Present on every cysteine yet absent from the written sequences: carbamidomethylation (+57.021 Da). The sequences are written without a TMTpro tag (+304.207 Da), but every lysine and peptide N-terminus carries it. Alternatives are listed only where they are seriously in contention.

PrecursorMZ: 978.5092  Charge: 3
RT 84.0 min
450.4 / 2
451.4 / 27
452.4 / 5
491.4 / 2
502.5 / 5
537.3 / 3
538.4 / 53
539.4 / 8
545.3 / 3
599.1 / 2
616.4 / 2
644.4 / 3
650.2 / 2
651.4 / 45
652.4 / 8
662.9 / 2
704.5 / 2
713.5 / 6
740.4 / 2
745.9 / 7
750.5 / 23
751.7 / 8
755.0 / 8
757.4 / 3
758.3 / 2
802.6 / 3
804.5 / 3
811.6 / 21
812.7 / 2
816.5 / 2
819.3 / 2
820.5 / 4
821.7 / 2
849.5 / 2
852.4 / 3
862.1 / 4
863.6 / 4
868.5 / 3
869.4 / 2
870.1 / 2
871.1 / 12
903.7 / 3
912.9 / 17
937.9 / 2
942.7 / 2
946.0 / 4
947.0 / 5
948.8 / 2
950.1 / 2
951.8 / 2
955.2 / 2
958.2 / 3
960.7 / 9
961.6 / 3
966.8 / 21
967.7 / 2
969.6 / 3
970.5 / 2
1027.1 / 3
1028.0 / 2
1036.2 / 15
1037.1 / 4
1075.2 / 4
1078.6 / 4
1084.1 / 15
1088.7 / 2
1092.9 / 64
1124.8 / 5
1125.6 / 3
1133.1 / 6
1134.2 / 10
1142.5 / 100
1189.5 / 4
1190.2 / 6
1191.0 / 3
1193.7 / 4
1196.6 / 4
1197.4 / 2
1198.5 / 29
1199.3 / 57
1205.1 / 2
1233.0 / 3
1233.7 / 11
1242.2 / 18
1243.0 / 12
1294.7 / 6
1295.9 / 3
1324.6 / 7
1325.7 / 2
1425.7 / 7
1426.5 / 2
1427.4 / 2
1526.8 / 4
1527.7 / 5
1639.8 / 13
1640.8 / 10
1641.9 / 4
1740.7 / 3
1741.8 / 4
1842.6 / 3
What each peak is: 451.4 = y1; 538.4 = y2; 750.5 = y4; 863.6 = y5; 1193.7 = y8; 1294.7 = y9; 491.4 = b2; 849.5 = b5; 1196.6 = b8; 1324.6 = b9; 1425.7 = b10; 713.5 = b10++; 1526.8 = b11; 1639.8 = b12; 820.5 = b12++; 1740.7 = b13; 871.1 = b13++; 1036.2 = b16++; 1198.5 = b19++; 1242.2 = b20++; 811.6 = b12-H2O++; 651.4 = y3 or b3; 755.0 = y11++ or b11-H2O++; 912.9 = b14-H2O++ or b14-NH3++; 960.7 = y6-H2O or y15-H2O++; 1092.9 = b17++ or y7; 1142.5 = y18++ or b18++; 452.4 = y1 isotope; 539.4 = y2 isotope; 751.7 = y4 isotope; 1197.4 = b8 isotope; 1295.9 = y9 isotope; 1325.7 = b9 isotope; 1426.5 = b10 isotope; 1527.7 = b11 isotope; 1640.8 = b12 isotope
Top hit: ADCPTM(+15.99)EAQTTLTTNDIVISK (0.99)
Molecular formula: C111[13C]14H211N27[15N]4O44S2; Calculated mass: 2932.5019 Da; Backbone bonds with an ion: 12 of 20; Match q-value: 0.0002; Protein: Protein Red (IK, Q13123); Neutral mass: 2932.506 Da; Residues the ladder does not order: A1-D2, C3-T5, M6-A8, T14-D16, V18-I19

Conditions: This one is from Homo sapiens. Sample conditions: material: cultured cells; health: pancreatic ductal adenocarcinoma (KRAS mutant); extract: total peptides (global proteome); multiplexed conditions: SCH772984 1 uM vs vehicle (DMSO), 1 h and 24 h; fraction: 16. Enzyme: trypsin. These are CID spectra acquired on Orbitrap Fusion Lumos. Fragment masses are of low resolution, good to about 0.5 m/z.